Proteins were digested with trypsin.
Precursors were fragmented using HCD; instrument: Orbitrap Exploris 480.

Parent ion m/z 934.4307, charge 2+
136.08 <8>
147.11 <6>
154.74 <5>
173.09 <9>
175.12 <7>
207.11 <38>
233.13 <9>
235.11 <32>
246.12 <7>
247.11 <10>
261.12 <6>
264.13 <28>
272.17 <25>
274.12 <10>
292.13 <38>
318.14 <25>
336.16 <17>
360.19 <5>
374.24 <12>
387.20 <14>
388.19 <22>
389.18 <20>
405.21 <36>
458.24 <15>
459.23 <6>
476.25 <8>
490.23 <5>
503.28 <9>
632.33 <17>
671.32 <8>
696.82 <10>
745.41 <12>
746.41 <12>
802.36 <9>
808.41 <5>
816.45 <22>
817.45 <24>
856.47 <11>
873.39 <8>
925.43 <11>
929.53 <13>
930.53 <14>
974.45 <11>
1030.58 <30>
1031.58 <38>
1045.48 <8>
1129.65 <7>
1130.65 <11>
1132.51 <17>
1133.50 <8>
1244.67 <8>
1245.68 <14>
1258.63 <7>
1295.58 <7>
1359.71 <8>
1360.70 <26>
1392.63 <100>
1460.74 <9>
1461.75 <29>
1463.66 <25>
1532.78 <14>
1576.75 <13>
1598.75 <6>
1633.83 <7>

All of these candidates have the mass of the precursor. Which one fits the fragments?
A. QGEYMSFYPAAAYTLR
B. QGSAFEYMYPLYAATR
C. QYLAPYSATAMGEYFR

The answer is QYLAPYSATAMGEYFR, option C. b and y ions matched in the spectrum: 1 for A, 1 for B and 15 for C.

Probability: 90%
Peak annotations: 136.08 is imm(Y), 173.09 is AT internal, 175.12 is y1, 233.13 is PY-CO internal, 261.12 is PY internal, 264.13 is a2, 274.12 is b2-H2O, 292.13 is b2, 387.20 is b3-H2O, 388.19 is b3-NH3, 405.21 is b3, 458.24 is b4-H2O, 476.25 is b4, 671.32 is y5, 696.82 is y12^2, 802.36 is y6, 873.39 is y7, 925.43 is parent-H2O^2, 974.45 is y8, 1045.48 is y9, 1132.51 is y10, 1295.58 is y11, 1392.63 is y12, 1463.66 is y13, 1576.75 is y14